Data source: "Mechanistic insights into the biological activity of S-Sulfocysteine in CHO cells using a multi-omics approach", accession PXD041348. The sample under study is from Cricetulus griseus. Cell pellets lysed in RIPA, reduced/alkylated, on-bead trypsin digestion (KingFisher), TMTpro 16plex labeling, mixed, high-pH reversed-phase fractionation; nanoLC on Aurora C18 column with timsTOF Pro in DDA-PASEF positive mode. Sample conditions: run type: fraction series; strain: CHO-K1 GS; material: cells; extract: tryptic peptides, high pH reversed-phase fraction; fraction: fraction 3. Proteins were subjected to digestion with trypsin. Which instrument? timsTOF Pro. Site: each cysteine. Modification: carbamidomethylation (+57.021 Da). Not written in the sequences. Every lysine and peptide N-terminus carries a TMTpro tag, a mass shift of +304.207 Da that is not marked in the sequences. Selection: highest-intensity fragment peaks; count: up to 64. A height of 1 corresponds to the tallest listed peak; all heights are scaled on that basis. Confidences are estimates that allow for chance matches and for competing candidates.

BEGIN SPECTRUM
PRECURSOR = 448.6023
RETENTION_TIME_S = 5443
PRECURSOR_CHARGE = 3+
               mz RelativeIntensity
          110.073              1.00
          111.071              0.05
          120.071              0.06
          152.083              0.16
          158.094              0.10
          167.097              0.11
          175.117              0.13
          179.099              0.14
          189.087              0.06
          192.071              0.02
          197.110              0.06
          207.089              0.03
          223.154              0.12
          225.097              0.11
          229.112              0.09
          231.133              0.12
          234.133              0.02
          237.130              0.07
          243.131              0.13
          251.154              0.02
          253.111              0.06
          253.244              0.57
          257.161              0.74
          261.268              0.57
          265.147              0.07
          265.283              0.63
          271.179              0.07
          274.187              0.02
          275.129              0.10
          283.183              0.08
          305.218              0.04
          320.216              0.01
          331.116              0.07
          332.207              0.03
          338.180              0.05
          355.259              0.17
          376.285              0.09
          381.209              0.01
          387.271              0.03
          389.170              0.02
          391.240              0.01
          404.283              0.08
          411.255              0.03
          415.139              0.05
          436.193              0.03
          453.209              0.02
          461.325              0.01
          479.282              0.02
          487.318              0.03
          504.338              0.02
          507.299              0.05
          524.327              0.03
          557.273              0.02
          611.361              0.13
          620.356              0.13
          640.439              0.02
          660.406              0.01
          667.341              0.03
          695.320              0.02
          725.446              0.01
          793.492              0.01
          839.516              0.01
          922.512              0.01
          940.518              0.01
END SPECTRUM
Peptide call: VTDISHLVR
Estimated confidence: 99%
Elemental formula: C53[13C]7H103N15[15N]2O17 | Calculated mass: 1342.7893 Da | Precursor mass error: -3.2 ppm | Matched intensity: 39% | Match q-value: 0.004 | Organism: Cricetulus griseus
Assignments: 175.117 [y1 +R], 274.187 [y2 +V], 387.271 [y3 +L], 524.327 [y4 +H], 611.361 [y5 +S], 940.518 [y8 +TDI], 404.283 [b1 +V], 620.356 [b3 +TD], 158.094 [y1-NH3], 257.161 [y2-NH3], 507.299 [y4-NH3], 922.512 [y8-H2O], 487.318 [b2-H2O], 376.285 [a1], 338.180 [ISH internal], 453.209 [DISH internal], 110.073 [imm(H)]